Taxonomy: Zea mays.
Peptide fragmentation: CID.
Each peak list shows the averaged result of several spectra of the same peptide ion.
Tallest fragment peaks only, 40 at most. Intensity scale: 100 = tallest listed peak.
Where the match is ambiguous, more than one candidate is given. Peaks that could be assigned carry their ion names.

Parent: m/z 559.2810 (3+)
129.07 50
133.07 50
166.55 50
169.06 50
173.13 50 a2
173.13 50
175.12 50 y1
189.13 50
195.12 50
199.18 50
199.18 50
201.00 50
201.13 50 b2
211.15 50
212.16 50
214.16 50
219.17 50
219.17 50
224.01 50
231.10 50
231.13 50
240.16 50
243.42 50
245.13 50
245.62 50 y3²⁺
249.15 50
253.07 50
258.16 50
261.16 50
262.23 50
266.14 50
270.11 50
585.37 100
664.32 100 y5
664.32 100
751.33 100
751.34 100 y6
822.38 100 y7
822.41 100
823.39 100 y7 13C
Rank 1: SIQLSDPLASSSWER
Confidence in the match: 0.90
Modifications: none
Elemental formula: C72H114N20O26
Share of listed intensity explained: 25%
Bond coverage: 6 of 14